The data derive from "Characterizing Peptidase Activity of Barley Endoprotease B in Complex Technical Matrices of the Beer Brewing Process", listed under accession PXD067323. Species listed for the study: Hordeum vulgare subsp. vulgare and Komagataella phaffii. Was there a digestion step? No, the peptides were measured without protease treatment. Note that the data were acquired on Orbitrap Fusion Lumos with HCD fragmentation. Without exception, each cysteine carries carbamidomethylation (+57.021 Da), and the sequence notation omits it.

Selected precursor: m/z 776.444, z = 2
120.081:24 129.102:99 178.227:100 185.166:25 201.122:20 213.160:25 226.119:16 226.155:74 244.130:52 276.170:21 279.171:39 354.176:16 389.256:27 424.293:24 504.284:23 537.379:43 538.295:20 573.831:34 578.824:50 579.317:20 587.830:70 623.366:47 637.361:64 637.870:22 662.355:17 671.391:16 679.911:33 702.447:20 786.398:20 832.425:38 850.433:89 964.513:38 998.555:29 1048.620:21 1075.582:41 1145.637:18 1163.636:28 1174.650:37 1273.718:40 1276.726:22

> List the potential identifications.
KFIDASSTPKVVIF
Match confidence: 99%

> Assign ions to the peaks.
120.081: imm(F) | 185.166: int VI-CO | 213.160: int VI | 226.155: int PK | 276.170: b2 | 279.171: y2 | 389.256: b3 | 424.293: int PKVV | 504.284: b4 | 537.379: int PKVVI | 538.295: b10^2+ | 578.824: b11-H2O^2+ | 579.317: b11-NH3^2+ | 587.830: b11^2+ | 637.361: b12^2+ | 662.355: b6 | 832.425: b8-H2O | 850.433: b8 | 1075.582: b10 | 1163.636: y11 | 1174.650: b11 | 1273.718: b12 | 1276.726: y12

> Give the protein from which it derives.
Protein disulfide-isomerase (LOC123447910, A0A8I7BBR7, Hordeum vulgare), residues 287 to 300 (shared; other genes: 1).

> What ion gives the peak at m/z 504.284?
The annotation at m/z 504.284 is b4, which stands for the first 4 residues (KFID), charge 1+.

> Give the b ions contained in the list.
b2, b3, b4, b6, b8, b10, b11 and b12.

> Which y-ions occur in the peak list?
y2, y11 and y12.